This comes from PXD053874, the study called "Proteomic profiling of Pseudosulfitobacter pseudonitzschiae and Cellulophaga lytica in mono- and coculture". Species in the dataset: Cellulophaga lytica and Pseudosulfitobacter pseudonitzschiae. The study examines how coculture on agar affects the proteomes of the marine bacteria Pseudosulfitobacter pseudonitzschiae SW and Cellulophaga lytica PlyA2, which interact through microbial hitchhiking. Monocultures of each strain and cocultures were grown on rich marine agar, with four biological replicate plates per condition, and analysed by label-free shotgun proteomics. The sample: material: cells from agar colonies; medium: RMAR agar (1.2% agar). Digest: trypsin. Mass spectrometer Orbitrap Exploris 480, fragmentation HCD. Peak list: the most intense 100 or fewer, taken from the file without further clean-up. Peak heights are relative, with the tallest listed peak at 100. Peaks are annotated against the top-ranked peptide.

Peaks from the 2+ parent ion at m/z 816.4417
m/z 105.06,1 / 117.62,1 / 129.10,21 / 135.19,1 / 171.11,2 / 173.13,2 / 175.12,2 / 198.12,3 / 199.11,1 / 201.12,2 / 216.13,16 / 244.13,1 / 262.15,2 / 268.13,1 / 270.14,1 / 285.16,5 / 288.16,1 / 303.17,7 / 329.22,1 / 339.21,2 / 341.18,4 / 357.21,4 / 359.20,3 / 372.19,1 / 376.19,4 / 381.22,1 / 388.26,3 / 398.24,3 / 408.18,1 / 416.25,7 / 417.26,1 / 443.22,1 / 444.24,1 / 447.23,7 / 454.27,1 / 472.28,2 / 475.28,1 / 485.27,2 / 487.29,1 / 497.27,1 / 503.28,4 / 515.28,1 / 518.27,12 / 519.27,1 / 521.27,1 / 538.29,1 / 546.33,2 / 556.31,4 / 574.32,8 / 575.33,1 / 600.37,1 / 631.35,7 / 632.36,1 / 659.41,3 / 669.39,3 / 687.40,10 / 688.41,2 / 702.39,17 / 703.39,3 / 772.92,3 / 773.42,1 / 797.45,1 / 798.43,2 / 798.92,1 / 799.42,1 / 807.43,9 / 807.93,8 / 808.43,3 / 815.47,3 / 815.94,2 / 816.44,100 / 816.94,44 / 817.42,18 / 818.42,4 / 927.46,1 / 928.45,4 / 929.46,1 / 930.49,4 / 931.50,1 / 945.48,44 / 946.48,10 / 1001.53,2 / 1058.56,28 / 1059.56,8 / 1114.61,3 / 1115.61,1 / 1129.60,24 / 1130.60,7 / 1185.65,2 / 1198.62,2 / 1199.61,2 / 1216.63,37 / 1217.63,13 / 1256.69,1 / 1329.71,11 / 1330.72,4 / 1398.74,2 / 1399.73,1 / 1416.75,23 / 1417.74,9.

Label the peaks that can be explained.
int SL-CO 173.13, y1+ 175.12, b2-H2O+ 198.12, b2-NH3+ 199.11, int SL 201.12, b2+ 216.13, y2+ 262.15, int SLS-H2O 270.14, b3-H2O+ 285.16, int SLS 288.16, b3+ 303.17, int KSL 329.22, int SLSA 359.20, y3+ 376.19, a4+ 388.26, b4-H2O+ 398.24, b4+ 416.25, b4+ 13C 417.26, y4+ 447.23, b5-H2O+ 485.27, b5+ 503.28, y5+ 518.27, y5+ 13C 519.27, y10-NH3++ 521.27, a6+ 546.33, b6-H2O+ 556.31, b6+ 574.32, b6+ 13C 575.33, y6+ 631.35, a7+ 659.41, b7-H2O+ 669.39, b7+ 687.40, b7+ 13C 688.41, y7+ 702.39, y7+ 13C 703.39, y15++ 772.92, y15++ 13C 773.42, b8-H2O+ 797.45, b8-NH3+ 798.43, precursor-H2O++ 807.43, precursor-H2O++ 13C 807.93, precursor-H2O++ 13C2 808.43, precursor++ 816.44, precursor++ 13C 816.94, y9-H2O+ 927.46, y9-NH3+ 928.45, y9-NH3+ 13C 929.46, b9+ 930.49, y9+ 945.48, y9+ 13C 946.48, b10+ 1001.53, y10+ 1058.56, y10+ 13C 1059.56, b11+ 1114.61, b11+ 13C 1115.61, y11+ 1129.60, y11+ 13C 1130.60, b12+ 1185.65, y12-H2O+ 1198.62, y12-NH3+ 1199.61, y12+ 1216.63, y12+ 13C 1217.63, b13+ 1256.69, y13+ 1329.71, y13+ 13C 1330.72, y14-H2O+ 1398.74, y14-NH3+ 1399.73, y14+ 1416.75, y14+ 13C 1417.74

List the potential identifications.
SKSLSAIQDALAANSR [0.99]